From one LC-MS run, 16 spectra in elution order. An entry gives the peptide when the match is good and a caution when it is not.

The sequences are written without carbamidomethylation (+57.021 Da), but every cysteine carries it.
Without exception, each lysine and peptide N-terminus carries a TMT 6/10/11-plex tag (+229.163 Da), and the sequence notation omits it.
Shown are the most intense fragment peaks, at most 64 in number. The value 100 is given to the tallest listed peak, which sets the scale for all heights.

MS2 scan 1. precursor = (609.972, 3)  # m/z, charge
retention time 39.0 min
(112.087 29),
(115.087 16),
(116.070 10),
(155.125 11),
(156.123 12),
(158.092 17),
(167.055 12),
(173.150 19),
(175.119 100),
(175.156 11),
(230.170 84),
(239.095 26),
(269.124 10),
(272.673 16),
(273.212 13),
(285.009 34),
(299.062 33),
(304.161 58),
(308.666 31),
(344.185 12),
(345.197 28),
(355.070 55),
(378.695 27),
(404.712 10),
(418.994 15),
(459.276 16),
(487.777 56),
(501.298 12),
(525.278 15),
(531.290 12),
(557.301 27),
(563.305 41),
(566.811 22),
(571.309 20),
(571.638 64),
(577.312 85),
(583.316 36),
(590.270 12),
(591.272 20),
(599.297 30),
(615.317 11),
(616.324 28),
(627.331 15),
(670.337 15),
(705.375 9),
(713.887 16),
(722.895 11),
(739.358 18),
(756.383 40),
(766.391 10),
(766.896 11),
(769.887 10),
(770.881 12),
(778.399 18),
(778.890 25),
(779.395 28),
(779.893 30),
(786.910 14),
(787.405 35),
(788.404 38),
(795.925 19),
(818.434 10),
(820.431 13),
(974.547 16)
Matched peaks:
| m/z | ion |
|---|---|
| 175.119 | y1 |
| 304.161 | y2 |
| 974.547 | y6 |
| 487.777 | y6++ |
| 345.197 | b1 |
| 501.298 | b2 |
| 616.324 | b3 |
| 308.666 | b3++ |
| 344.185 | b4++ |
| 158.092 | y1-NH3 |
| 615.317 | y9-H3PO4++ |
| 599.297 | b3-NH3 |
| 670.337 | b4-NH3 |
| 756.383 | b5-H3PO4 |
| 378.695 | b5-H3PO4++ |
| 713.887 | b9-H3PO4++ |
| 577.312 | parent-H3PO4+++ |
| 112.087 | imm R-NH3 |
| 230.170 | intact tag |
Ranked matches:
1. DRDAS[+79.9663]PSKEER [0.99]
Bonds covered: 7 of 10

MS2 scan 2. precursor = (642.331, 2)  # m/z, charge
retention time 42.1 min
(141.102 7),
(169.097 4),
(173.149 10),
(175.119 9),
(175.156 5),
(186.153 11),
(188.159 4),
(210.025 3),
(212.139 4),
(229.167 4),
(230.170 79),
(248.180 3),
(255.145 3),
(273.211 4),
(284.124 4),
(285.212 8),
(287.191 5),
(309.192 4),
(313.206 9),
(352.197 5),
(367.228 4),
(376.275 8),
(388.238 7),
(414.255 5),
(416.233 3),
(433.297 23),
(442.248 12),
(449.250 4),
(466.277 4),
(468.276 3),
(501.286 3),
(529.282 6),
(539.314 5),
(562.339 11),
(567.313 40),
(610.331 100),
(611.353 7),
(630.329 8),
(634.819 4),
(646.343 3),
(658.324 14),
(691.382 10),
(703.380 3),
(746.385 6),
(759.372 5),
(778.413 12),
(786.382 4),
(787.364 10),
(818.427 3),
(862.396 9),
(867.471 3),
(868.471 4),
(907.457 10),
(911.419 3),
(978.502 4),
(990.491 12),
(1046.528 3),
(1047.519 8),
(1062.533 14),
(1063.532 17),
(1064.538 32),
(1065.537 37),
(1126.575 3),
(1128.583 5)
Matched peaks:
| m/z | ion |
|---|---|
| 376.275 | y1 |
| 433.297 | y2 |
| 562.339 | y3 |
| 691.382 | y4 |
| 778.413 | y5 |
| 907.457 | y6 |
| 442.248 | b2-CH4SO |
| 529.282 | b3-CH4SO |
| 658.324 | b4-CH4SO |
| 787.364 | b5-CH4SO |
| 610.331 | parent-CH4SO++ |
| 230.170 | intact tag |
Ranked matches:
1. M[+15.9949]ESEEGK [0.90]
Bonds covered: 6 of 6
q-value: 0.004

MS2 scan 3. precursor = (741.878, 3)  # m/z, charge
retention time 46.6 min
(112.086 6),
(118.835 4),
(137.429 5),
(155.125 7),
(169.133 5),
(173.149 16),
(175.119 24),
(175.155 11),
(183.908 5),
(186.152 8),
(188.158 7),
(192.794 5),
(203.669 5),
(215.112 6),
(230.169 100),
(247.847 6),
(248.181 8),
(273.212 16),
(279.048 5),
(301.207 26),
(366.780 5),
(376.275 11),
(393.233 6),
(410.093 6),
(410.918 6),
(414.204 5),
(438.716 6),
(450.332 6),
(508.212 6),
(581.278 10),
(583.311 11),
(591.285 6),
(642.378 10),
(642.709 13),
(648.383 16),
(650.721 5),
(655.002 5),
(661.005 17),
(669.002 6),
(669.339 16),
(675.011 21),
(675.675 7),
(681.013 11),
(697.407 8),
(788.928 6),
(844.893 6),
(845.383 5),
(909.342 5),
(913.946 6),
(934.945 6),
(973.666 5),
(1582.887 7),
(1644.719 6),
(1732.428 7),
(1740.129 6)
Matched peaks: -
Ranked matches: unidentified

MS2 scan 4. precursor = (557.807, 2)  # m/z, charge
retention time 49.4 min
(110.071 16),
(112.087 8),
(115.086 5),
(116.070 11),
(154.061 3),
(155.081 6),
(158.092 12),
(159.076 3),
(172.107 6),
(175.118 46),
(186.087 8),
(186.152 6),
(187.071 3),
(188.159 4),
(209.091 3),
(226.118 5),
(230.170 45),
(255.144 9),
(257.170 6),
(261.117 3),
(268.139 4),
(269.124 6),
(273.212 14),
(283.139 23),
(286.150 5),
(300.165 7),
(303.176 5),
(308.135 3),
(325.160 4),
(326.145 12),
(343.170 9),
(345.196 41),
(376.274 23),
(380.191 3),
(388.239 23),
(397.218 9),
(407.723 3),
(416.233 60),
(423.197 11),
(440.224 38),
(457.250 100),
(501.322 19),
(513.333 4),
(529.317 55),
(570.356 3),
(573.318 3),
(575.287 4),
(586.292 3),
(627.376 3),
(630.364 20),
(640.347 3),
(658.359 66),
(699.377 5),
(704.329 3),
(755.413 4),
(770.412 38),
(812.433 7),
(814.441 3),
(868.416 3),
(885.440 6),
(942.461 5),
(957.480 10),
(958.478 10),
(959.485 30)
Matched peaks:
| m/z | ion |
|---|---|
| 175.118 | y1 |
| 303.176 | y2 |
| 457.250 | y4 |
| 586.292 | y5 |
| 699.377 | y6 |
| 770.412 | y7 |
| 345.196 | b1 |
| 416.233 | b2 |
| 529.317 | b3 |
| 658.359 | b4 |
| 755.413 | b5 |
| 812.433 | b6 |
| 158.092 | y1-NH3 |
| 286.150 | y2-NH3 |
| 343.170 | y3-NH3 |
| 440.224 | y4-NH3 |
| 640.347 | b4-H2O |
| 388.239 | a2 |
| 501.322 | a3 |
| 630.364 | a4 |
| 155.081 | PG internal |
| 186.087 | GQ internal |
| 283.139 | PGQ internal |
| 112.087 | imm R-NH3 |
| 230.170 | intact tag |
Ranked matches:
1. DALEPGQR [0.99]
Bonds covered: 7 of 7
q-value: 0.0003

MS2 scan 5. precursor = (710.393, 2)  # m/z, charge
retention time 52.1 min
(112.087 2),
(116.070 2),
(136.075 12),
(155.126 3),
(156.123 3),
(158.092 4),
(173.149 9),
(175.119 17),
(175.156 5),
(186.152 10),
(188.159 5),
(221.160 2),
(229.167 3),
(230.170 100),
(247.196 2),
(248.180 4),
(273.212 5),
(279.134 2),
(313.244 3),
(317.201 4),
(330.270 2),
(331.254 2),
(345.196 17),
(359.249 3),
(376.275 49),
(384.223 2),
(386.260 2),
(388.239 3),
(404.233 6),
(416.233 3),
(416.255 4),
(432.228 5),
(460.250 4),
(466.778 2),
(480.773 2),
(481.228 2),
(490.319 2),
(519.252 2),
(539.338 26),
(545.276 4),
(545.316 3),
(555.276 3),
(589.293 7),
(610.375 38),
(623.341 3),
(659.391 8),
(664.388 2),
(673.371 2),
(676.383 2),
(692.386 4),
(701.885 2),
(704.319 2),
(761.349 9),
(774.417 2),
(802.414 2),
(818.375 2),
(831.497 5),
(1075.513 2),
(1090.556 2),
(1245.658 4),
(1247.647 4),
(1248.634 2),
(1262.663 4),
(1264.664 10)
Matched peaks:
| m/z | ion |
|---|---|
| 175.119 | y1 |
| 460.250 | y4 |
| 589.293 | y5 |
| 704.319 | y6 |
| 831.497 | b3 |
| 480.773 | b4++ |
| 1245.658 | b7 |
| 623.341 | b7++ |
| 158.092 | y1-NH3 |
| 701.885 | parent-NH3++ |
| 112.087 | imm R-NH3 |
| 230.170 | intact tag |
Ranked matches:
1. KEDELGDR [0.90]
Bonds covered: 4 of 7
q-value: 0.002

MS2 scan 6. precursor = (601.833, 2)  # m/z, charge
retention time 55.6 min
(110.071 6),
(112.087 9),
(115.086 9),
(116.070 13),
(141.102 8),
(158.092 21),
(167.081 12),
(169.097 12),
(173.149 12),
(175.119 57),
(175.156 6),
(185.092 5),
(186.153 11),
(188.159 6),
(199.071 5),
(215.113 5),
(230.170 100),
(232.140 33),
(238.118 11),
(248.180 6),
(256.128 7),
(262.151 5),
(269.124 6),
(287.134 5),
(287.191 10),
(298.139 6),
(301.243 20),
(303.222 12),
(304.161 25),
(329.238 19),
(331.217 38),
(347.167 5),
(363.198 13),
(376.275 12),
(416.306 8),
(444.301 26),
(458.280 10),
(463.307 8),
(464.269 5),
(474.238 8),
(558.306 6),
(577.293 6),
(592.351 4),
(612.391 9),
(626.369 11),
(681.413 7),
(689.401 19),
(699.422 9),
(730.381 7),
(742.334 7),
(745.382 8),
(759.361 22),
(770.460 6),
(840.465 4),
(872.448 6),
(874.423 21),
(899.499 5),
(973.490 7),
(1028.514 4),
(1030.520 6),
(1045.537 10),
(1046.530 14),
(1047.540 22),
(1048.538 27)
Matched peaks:
| m/z | ion |
|---|---|
| 175.119 | y1 |
| 304.161 | y2 |
| 759.361 | y7 |
| 872.448 | y8 |
| 331.217 | b1 |
| 444.301 | b2 |
| 612.391 | b4 |
| 699.422 | b5 |
| 770.460 | b6 |
| 899.499 | b7 |
| 158.092 | y1-NH3 |
| 287.134 | y2-NH3 |
| 742.334 | y7-NH3 |
| 681.413 | b5-H2O |
| 303.222 | a1 |
| 416.306 | a2 |
| 238.118 | PAS-H2O internal |
| 256.128 | PAS internal |
| 112.087 | imm R-NH3 |
| 230.170 | intact tag |
Ranked matches:
1. TLPASAEER [0.90]
Bonds covered: 7 of 8
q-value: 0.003

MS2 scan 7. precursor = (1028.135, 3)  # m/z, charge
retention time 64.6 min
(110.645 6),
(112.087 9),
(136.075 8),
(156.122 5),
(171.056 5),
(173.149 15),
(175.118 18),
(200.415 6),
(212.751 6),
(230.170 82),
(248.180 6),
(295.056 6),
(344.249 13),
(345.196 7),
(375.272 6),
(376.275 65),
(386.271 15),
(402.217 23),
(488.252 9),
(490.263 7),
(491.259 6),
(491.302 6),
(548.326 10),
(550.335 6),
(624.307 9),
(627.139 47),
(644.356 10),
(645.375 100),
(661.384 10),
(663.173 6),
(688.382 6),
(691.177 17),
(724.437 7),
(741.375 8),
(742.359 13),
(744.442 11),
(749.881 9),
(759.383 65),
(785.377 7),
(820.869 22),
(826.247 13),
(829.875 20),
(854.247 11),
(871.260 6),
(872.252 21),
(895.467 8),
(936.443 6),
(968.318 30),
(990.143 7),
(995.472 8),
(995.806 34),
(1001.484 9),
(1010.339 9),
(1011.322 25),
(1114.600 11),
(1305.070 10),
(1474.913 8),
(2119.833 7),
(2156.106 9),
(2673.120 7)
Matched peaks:
| m/z | ion |
|---|---|
| 376.275 | y1 |
| 491.302 | y2 |
| 548.326 | y3 |
| 645.375 | y4 |
| 744.442 | y5 |
| 1114.600 | y9 |
| 386.271 | b1 |
| 644.356 | b3 |
| 759.383 | b4 |
| 829.875 | b12++ |
| 741.375 | b4-H2O |
| 742.359 | b4-NH3 |
| 820.869 | b12-H2O++ |
| 1305.070 | b22-H3PO4++ |
| 995.472 | parent-H3PO4+++ |
| 112.087 | imm R-NH3 |
| 230.170 | intact tag |
Ranked matches:
1. REEDEPEERSGDET[+79.9663]PGSEVPGDK [0.70]
2. REEDEPEERS[+79.9663]GDETPGSEVPGDK [0.15]

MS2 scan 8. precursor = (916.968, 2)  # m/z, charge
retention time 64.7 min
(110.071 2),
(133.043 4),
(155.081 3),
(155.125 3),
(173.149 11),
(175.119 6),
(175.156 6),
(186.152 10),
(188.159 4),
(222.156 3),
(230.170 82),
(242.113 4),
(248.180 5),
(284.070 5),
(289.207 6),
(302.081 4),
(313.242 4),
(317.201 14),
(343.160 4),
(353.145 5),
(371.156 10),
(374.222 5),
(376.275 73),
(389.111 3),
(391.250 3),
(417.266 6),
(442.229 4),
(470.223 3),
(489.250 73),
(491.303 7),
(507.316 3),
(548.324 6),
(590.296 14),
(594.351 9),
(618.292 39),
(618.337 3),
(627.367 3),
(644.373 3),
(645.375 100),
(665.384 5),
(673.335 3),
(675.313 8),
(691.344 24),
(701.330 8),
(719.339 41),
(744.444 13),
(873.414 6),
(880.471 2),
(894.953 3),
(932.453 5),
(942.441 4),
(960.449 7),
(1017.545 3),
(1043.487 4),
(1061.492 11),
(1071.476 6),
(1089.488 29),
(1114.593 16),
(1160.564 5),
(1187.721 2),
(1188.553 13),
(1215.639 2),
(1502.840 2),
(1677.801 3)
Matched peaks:
| m/z | ion |
|---|---|
| 376.275 | y1 |
| 491.303 | y2 |
| 548.324 | y3 |
| 645.375 | y4 |
| 744.444 | y5 |
| 1017.545 | y8 |
| 1114.593 | y9 |
| 1215.639 | y10 |
| 317.201 | b1 |
| 374.222 | b2 |
| 489.250 | b3 |
| 618.292 | b4 |
| 719.339 | b5 |
| 873.414 | b7 |
| 960.449 | b8 |
| 1089.488 | b9 |
| 1188.553 | b10 |
| 627.367 | y4-H2O |
| 701.330 | b5-H2O |
| 942.441 | b8-H2O |
| 1071.476 | b9-H2O |
| 289.207 | a1 |
| 590.296 | a4 |
| 691.344 | a5 |
| 932.453 | a8 |
| 1061.492 | a9 |
| 1160.564 | a10 |
| 155.081 | PG internal |
| 242.113 | PGS internal |
| 343.160 | TPGS internal |
| 371.156 | PGSE internal |
| 470.223 | PGSEV internal |
| 230.170 | intact tag |
Ranked matches:
1. SGDETPGSEVPGDK [0.99]
Bonds covered: 13 of 13
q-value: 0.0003

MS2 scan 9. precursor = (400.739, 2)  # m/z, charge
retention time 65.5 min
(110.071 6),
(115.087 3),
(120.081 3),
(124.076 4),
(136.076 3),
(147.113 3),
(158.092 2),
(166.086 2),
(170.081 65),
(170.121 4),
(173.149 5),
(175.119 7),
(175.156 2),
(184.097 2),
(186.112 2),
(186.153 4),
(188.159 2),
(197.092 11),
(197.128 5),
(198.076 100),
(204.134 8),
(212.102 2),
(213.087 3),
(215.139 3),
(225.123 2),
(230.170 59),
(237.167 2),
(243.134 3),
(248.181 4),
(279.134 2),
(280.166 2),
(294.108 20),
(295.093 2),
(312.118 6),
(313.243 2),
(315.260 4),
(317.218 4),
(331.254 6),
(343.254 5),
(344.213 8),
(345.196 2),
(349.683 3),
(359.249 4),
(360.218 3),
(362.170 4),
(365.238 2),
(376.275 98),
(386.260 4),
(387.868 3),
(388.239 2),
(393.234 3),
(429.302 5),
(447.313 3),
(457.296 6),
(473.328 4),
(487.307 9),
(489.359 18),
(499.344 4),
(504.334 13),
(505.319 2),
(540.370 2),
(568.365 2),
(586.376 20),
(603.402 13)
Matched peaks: -
Ranked matches: no reliable match

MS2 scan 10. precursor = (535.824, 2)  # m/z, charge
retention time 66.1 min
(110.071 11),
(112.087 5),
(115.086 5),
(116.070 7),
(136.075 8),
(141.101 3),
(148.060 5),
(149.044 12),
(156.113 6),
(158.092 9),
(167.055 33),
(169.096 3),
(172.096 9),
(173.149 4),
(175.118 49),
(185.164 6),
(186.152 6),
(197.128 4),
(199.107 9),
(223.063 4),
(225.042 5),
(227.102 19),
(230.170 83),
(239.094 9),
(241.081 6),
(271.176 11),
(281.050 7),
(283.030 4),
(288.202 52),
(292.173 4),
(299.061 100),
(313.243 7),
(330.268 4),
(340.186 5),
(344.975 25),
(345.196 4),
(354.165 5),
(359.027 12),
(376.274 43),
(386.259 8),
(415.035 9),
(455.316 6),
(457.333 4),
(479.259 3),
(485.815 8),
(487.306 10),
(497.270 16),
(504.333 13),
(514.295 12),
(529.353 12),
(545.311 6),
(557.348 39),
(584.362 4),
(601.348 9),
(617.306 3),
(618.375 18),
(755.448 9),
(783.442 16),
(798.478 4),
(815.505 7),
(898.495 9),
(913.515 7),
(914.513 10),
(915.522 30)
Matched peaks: -
Ranked matches: none found

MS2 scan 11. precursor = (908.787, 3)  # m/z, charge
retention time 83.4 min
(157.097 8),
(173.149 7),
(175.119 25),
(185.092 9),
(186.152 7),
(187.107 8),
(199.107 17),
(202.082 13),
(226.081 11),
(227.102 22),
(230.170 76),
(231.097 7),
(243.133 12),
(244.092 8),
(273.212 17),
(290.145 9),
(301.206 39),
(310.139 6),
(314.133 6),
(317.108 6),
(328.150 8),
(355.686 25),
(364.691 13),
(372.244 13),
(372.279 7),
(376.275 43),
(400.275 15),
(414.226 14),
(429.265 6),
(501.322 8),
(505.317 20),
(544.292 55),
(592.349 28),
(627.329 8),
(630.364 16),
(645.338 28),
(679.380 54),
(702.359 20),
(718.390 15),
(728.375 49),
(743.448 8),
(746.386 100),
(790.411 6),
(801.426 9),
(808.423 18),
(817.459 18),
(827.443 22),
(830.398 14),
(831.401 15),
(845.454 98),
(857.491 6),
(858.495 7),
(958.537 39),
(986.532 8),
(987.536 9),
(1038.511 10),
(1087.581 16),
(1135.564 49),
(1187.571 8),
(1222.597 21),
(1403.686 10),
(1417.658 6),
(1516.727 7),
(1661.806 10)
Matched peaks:
| m/z | ion |
|---|---|
| 376.275 | y1 |
| 505.317 | y2 |
| 592.349 | y3 |
| 679.380 | y4 |
| 808.423 | y5 |
| 1038.511 | y7 |
| 1135.564 | y8 |
| 1222.597 | y9 |
| 301.206 | b1 |
| 372.244 | b2 |
| 429.265 | b3 |
| 544.292 | b4 |
| 645.338 | b5 |
| 746.386 | b6 |
| 845.454 | b7 |
| 958.537 | b8 |
| 1087.581 | b9 |
| 1403.686 | b12 |
| 790.411 | y5-H2O |
| 627.329 | b5-H2O |
| 728.375 | b6-H2O |
| 827.443 | b7-H2O |
| 273.212 | a1 |
| 718.390 | a6 |
| 817.459 | a7 |
| 157.097 | SP-CO internal |
| 185.092 | SP internal |
| 187.107 | VS internal |
| 199.107 | PE-CO internal |
| 202.082 | NS internal |
| 226.081 | EN-H2O internal |
| 227.102 | PE internal |
| 231.097 | ET internal |
| 243.133 | IE internal |
| 244.092 | EN internal |
| 310.139 | PET-H2O internal |
| 314.133 | SPE internal |
| 317.108 | NSD internal |
| 328.150 | PET internal |
| 230.170 | intact tag |
Ranked matches:
1. AAGDTTVIENSDVSPETESSEK [0.99]
Bonds covered: 18 of 21
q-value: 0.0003
Probably mixed in: AVTELNEPLSNEDR [z=2] - y1 175.119, y2 290.145, b2 400.275, b3 501.322, b4 630.364, b5 743.448, y7 830.398, b6 857.491, b7 986.532

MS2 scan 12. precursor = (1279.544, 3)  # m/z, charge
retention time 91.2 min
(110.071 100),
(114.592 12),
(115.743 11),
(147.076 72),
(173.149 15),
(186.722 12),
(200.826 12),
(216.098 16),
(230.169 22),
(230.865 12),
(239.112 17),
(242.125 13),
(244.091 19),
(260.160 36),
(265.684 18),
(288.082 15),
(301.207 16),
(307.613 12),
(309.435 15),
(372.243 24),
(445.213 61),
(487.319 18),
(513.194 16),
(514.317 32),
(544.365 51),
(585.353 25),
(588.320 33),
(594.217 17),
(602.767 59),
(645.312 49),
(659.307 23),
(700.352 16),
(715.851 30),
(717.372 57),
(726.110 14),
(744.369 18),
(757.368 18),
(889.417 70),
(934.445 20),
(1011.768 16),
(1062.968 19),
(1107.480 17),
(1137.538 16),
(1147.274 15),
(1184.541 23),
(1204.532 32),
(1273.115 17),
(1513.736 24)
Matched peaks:
| m/z | ion |
|---|---|
| 147.076 | y1 |
| 260.160 | y2 |
| 487.319 | b2 |
| 717.372 | b4 |
| 889.417 | b6 |
| 445.213 | b6++ |
| 1204.532 | b9 |
| 602.767 | b9++ |
| 659.307 | b10++ |
| 715.851 | b11++ |
| 700.352 | b4-NH3 |
| 757.368 | b5-NH3 |
| 1513.736 | b12-H3PO4 |
| 1062.968 | b17-H3PO4++ |
| 216.098 | SQ internal |
| 244.091 | QD internal |
| 288.082 | DDG internal |
| 110.071 | imm H |
| 230.169 | intact tag |
Ranked matches:
1. TRDDGDEEGLLT[+79.9663]HSEEELEHSQDTDADDGALQ [0.80]

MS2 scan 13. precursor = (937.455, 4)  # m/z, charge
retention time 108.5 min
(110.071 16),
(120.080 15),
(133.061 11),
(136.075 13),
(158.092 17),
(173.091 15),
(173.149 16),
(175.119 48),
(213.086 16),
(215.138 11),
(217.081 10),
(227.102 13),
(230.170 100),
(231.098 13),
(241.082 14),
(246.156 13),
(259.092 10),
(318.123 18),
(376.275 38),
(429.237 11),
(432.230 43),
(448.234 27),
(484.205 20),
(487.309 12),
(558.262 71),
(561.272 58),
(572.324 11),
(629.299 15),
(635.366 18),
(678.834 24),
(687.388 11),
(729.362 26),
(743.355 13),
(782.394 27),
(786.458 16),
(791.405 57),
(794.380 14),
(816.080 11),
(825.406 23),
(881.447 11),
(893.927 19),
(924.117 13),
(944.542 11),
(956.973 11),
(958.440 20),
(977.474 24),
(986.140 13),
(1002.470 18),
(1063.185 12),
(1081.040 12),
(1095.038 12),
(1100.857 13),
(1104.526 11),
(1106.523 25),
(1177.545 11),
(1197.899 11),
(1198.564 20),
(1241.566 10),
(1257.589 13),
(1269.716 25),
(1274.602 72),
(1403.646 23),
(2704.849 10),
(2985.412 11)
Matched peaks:
| m/z | ion |
|---|---|
| 175.119 | y1 |
| 448.234 | y3 |
| 791.405 | y6 |
| 977.474 | y8 |
| 1106.523 | y9 |
| 1177.545 | y10 |
| 1274.602 | y11 |
| 1403.646 | y12 |
| 1081.040 | y17++ |
| 432.230 | b2 |
| 561.272 | b3 |
| 729.362 | b5 |
| 558.262 | b8++ |
| 1257.589 | b10 |
| 629.299 | b10++ |
| 678.834 | b11++ |
| 743.355 | b12++ |
| 958.440 | b16++ |
| 924.117 | b22+++ |
| 986.140 | b24+++ |
| 158.092 | y1-NH3 |
| 318.123 | y2-NH3 |
| 173.091 | TA internal |
| 213.086 | ET-H2O internal |
| 215.138 | IT internal |
| 227.102 | EP internal |
| 231.098 | ET internal |
| 241.082 | EE-H2O internal |
| 259.092 | EE internal |
| 484.205 | PAEAD internal |
| 487.309 | KE internal |
| 687.388 | EEAK internal |
| 230.170 | intact tag |
Ranked matches:
1. SDEPARDDAAVETAEEAKEPAEADITELCR [0.99]
Bonds covered: 17 of 29
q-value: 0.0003

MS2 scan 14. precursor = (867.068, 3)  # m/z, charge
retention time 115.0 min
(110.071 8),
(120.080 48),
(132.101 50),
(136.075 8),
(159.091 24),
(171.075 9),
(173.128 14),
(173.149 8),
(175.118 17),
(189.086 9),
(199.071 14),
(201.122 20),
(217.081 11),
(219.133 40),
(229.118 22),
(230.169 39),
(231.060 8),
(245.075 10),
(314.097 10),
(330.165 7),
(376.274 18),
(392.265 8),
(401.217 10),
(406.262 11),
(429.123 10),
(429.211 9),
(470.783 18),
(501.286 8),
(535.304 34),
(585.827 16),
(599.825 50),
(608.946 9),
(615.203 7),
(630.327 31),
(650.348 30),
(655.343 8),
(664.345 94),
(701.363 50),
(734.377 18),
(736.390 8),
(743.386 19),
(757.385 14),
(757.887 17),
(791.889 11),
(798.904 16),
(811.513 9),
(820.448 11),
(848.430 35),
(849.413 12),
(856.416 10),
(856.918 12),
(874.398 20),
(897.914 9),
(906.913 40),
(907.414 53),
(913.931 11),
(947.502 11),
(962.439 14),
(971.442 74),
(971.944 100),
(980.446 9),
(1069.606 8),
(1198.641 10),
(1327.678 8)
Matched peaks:
| m/z | ion |
|---|---|
| 132.101 | y1 |
| 219.133 | y2 |
| 811.513 | b3 |
| 406.262 | b3++ |
| 470.783 | b4++ |
| 1069.606 | b5 |
| 535.304 | b5++ |
| 1198.641 | b6 |
| 599.825 | b6++ |
| 1327.678 | b7 |
| 664.345 | b7++ |
| 757.385 | b8++ |
| 201.122 | y2-H2O |
| 330.165 | y3-H2O |
| 655.343 | b7-H2O++ |
| 798.904 | b9-H3PO4++ |
| 856.416 | b10-H3PO4++ |
| 913.931 | b11-H3PO4++ |
| 971.442 | b12-H3PO4++ |
| 110.071 | imm H |
| 159.091 | imm W |
| 230.169 | intact tag |
| 757.887 | b8++ 13C |
| 856.918 | b10-H3PO4++ 13C |
| 971.944 | b12-H3PO4++ 13C |
Ranked matches:
1. SKHEEEEWT[+79.9663]DDDLVESL [0.99]
Bonds covered: 8 of 16

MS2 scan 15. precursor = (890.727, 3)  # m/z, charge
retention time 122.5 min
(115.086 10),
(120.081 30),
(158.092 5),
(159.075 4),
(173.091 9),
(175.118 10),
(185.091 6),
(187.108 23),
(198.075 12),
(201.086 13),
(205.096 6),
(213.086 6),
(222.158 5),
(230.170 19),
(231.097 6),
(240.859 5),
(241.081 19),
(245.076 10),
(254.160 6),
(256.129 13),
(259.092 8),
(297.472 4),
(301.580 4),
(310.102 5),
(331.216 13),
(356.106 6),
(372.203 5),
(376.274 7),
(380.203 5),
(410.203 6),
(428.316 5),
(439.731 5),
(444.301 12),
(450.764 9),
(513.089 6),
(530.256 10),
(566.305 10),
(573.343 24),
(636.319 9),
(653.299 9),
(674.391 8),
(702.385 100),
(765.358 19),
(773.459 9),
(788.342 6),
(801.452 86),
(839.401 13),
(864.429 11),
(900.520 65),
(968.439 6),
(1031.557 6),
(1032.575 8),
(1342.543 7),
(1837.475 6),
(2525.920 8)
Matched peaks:
| m/z | ion |
|---|---|
| 187.108 | y2 |
| 331.216 | b1 |
| 444.301 | b2 |
| 573.343 | b3 |
| 702.385 | b4 |
| 801.452 | b5 |
| 900.520 | b6 |
| 1031.557 | b7 |
| 256.129 | y3-H3PO4 |
| 410.203 | y5-H3PO4 |
| 566.305 | y6-H3PO4 |
| 839.401 | y9-H3PO4 |
| 968.439 | y10-H3PO4 |
| 674.391 | a4 |
| 773.459 | a5 |
| 159.075 | GT internal |
| 173.091 | AE-CO internal |
| 201.086 | AE internal |
| 231.097 | EE-CO internal |
| 241.081 | EE-H2O internal |
| 245.076 | ED internal |
| 254.160 | RP internal |
| 259.092 | EE internal |
| 230.170 | intact tag |
Ranked matches:
1. TLEEVVMAEEEDEGTDRPGS[+79.9663]PA [0.98]
Bonds covered: 8 of 21

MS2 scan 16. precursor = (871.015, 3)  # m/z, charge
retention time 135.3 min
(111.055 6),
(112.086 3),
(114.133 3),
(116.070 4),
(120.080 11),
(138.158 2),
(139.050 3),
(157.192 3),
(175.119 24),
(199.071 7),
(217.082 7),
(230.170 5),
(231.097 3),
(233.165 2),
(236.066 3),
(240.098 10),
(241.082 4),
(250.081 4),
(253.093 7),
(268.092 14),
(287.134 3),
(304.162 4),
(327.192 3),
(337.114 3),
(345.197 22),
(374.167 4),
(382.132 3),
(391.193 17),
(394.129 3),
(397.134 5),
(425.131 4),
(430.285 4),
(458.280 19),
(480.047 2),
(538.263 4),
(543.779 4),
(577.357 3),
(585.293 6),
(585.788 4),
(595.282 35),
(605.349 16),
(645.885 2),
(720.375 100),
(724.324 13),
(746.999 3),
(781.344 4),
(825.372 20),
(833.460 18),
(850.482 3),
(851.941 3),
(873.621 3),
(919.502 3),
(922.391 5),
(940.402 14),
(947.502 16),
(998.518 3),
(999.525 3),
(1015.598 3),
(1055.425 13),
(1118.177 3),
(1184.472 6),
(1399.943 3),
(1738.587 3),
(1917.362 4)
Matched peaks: -
Ranked matches: no reliable match

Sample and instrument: The sample derives from Homo sapiens. Cells treated with JPH203 for 1 day; proteins digested, TMT-labelled, phosphopeptides enriched by immobilized metal affinity chromatography (IMAC) or whole proteome analysed; fractionated; LC-MS/MS on Q Exactive with MS2-based TMT quantitation. Cleavage enzyme: trypsin. The mass spectrometer used for acquisition was Q Exactive.